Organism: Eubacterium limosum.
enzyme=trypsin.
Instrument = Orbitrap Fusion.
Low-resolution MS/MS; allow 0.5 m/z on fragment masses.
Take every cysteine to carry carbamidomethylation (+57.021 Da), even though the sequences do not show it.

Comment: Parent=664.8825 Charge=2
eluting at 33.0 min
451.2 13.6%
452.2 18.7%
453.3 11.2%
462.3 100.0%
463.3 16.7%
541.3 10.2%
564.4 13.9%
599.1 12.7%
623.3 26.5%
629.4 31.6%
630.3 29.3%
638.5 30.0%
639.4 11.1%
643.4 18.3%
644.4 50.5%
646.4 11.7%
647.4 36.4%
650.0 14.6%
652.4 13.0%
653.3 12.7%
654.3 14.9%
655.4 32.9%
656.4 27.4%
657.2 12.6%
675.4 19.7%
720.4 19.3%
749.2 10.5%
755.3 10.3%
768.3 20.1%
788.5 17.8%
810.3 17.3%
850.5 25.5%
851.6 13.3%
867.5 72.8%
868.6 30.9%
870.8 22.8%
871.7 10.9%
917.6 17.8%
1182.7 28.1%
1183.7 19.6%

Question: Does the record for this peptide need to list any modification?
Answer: None.

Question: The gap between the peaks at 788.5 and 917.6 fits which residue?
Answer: Taking the difference yields 129.1, in agreement with glutamate (E), residue mass 129.0.

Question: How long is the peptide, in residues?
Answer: 13 amino acid residues.

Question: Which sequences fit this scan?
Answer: GVAALELNVPFAK (confident, 99%)

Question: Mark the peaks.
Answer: 462.3 -> y4; 675.4 -> y6 +NV; 788.5 -> y7 +L; 917.6 -> y8 +E; 541.3 -> b6; 654.3 -> b7 +L; 768.3 -> b8 +N; 867.5 -> b9 +V; 1182.7 -> b12 +PFA; 850.5 -> b9-NH3; 655.4 -> parent-H2O++; 463.3 -> y4 M+1; 851.6 -> b9-NH3 M+1; 868.6 -> b9 M+1; 1183.7 -> b12 M+1

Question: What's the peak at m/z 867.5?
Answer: For m/z 867.5, the assignment is b9: the first 9 residues (GVAALELNV), charge 1+.